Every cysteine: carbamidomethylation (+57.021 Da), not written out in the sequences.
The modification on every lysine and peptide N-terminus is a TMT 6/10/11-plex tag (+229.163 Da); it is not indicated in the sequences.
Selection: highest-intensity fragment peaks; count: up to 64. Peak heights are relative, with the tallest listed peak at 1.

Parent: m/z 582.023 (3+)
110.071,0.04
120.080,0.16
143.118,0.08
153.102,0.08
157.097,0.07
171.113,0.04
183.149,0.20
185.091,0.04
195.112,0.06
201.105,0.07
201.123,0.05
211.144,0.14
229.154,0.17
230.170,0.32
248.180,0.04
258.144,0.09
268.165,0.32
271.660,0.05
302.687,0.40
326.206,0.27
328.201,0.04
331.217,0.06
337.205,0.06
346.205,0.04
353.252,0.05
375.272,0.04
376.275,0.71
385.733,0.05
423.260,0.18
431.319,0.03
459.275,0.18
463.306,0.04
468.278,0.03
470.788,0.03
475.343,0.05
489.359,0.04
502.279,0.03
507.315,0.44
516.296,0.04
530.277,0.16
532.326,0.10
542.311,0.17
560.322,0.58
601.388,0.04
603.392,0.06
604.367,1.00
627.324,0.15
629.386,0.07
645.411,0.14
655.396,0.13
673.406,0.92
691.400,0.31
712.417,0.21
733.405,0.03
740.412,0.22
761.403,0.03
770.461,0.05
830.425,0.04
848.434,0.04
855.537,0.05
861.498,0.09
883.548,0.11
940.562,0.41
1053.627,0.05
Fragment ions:
y1 +K	376.28
y2 +M	507.32
y3 +P	604.37
y3++	302.69
y4 +S	691.40
y4++	346.21
y6 +GL	861.50
b1 +T	331.22
b2 +Q	459.28
b3 +T	560.32
b4 +L	673.41
b5 +P	770.46
b6 +L	883.55
b7 +G	940.56
y8-H2O	1053.63
b3-H2O	542.31
b4-H2O	655.40
a3	532.33
a4	645.41
internal LG-CO	143.12
internal SP-CO	157.10
internal LG	171.11
internal LP-CO	183.15
internal SP	185.09
internal LS	201.12
internal LP	211.14
internal GLS	258.14
internal PLG	268.17
internal PLGLS	468.28
intact tag	230.17
What it could be:
1. TQTLPLGLSPMK (0.90)
Molecular formula: C73[13C]8H140N16[15N]2O21S
Intensity explained: 73%
Bonds covered: 11 of 11
Protein match: Golgi associated, gamma adaptin ear containing, ARF binding protein 2 (GGA2, A0A8V0Z1L8)
Location: 443-454
Taxon: Gallus gallus
Precursor neutral mass: 1743.047 Da

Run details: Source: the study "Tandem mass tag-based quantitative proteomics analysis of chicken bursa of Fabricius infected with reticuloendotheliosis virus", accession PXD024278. Organism: Gallus gallus. The sample: strain: specific-pathogen-free chicken; material: bursa of Fabricius; fraction: 5. For digestion, trypsin was used. Instrument: Q Exactive Plus, HCD.